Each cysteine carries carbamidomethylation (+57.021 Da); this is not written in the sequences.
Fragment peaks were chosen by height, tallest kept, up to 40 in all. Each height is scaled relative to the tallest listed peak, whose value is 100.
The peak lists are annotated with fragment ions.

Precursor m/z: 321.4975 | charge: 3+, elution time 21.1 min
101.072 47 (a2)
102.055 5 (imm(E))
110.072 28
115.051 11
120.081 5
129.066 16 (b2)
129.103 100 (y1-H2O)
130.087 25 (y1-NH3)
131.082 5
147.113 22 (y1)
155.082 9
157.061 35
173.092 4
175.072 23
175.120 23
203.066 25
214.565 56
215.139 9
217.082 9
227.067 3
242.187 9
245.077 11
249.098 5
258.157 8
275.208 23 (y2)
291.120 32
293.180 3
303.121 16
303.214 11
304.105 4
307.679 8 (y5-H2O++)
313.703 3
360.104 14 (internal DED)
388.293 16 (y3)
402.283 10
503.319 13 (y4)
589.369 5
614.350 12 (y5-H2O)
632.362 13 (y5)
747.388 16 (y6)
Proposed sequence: GASDEDLKK
Est. probability: 99%
PTMs: none
Monoisotopic mass: 961.4716 Da
Error: -1.0 ppm
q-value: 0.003
Stretches of unproven order: G1-A2

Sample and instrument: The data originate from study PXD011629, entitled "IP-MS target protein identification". Sample conditions: material: SDS-PAGE gel band of immunoprecipitate; treatment: immunoprecipitation with monoclonal antibody; extract: antibody pull-down, in-gel digest. Digestion: trypsin. Fragmentation was carried out by HCD.